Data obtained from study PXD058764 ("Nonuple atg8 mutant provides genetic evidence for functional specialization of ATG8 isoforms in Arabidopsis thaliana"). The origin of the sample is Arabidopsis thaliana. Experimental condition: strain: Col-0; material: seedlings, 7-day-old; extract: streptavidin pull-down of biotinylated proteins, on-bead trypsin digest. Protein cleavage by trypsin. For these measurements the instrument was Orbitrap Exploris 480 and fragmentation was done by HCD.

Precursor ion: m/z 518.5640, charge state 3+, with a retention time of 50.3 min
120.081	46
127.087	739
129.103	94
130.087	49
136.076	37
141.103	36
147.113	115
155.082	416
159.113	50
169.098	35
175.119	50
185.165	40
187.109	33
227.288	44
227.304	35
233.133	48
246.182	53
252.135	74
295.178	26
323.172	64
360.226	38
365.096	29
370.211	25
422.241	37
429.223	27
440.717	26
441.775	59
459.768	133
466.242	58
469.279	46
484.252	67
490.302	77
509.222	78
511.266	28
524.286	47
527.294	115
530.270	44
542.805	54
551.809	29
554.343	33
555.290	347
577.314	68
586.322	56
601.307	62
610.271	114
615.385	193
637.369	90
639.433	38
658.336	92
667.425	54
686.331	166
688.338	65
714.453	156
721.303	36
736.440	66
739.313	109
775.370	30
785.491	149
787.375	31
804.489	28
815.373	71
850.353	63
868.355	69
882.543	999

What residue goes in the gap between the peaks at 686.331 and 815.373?
With a residue mass of 129.043, glutamate (E) matches the gap of 129.042.

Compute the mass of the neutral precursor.
Result 1552.670 Da; calc: (m/z − 1.00728) × 3.

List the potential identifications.
RPETAMEETC[+45.9877]NVK (confidence 0.99)

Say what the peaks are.
147.113 -> y1 | 246.182 -> y2 | 360.226 -> y3 | 509.222 -> y4 | 610.271 -> y5 | 739.313 -> y6 | 868.355 -> y7 | 484.252 -> b4 | 555.290 -> b5 | 686.331 -> b6 | 815.373 -> b7 | 129.103 -> y1-H2O | 130.087 -> y1-NH3 | 721.303 -> y6-H2O | 850.353 -> y7-H2O | 466.242 -> b4-H2O | 527.294 -> a5 | 658.336 -> a6 | 787.375 -> a7 | 365.096 -> internal TC[+45.9877]N

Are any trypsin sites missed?
None were missed.

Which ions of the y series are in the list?
y1, y2, y3, y4, y5, y6 and y7.

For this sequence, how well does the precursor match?
Referenced to the computed m/z of 518.5634, the error is +1.1 ppm.

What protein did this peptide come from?
26S proteasome regulatory subunit 8 homolog A (RPT6A, Q9C5U3), residues 10 to 22.